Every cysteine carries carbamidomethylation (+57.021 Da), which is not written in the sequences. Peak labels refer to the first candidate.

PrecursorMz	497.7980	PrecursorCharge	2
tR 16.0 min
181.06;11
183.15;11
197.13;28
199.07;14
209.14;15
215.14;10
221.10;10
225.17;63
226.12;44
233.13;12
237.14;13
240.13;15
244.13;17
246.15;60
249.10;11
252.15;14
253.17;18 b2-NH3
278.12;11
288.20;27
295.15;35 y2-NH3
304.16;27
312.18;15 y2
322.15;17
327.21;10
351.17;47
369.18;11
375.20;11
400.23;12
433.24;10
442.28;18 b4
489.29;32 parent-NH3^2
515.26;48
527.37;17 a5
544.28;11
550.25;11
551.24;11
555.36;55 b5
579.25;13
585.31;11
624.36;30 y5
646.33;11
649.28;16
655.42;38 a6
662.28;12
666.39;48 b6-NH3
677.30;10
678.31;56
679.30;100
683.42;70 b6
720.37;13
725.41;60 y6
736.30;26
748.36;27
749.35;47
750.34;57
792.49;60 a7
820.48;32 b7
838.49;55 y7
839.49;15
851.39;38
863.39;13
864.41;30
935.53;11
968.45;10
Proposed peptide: RLTALQHR [very strong, 99%]
Formula: C42H75N17O11; Calculated monoisotopic mass: 993.5832 Da; From protein: Uncharacterized protein (LMXM_27_2010, E9AZA5); Species: Leishmania mexicana; Precursor neutral mass: 993.581 Da; Residues the ladder does not order: none

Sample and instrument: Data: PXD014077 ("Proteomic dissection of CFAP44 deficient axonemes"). The origin of the sample is Leishmania mexicana MHOM/GT/2001/U1103. Recorded for this sample: strain: MHOM/GT/2001/U1103 Cas9 T7; material: flagellar skeletons (axonemes) of promastigotes; genotype: parental (Cas9 T7); extract: detergent- and salt-insoluble flagellar skeleton fraction. Proteins were subjected to digestion with trypsin. MS instrument: Q Exactive | fragmentation: HCD.